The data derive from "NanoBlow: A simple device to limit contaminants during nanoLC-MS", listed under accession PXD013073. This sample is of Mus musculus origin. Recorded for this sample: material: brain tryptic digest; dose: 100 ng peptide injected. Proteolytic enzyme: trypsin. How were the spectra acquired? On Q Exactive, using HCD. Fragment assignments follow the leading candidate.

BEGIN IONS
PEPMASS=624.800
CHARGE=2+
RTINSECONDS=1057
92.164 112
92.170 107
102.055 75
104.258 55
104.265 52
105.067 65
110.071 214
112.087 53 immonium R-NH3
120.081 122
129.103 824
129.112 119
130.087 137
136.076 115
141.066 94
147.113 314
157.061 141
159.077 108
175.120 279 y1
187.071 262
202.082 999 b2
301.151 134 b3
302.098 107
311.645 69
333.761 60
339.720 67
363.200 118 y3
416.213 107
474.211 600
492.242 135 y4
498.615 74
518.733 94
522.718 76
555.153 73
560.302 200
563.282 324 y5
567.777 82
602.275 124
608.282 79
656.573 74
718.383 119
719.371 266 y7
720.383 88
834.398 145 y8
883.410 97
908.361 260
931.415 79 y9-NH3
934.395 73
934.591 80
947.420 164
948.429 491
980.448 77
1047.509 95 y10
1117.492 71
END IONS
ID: SNVNDGVAQ[Deamidated]STR
How sure: very high, 99%
Alternative assignments: -
Mods: deamidation on Q9 | Molecular formula: C48H81N17O22 | Theoretical neutral mass: 1247.5742 Da | Explained intensity: 29% | Backbone bonds with an ion: 8 of 11 | Organism: Mus musculus | Measured neutral mass: 1247.585 Da | Stretches of unproven order: S1-N2, G6-V7, S10-T11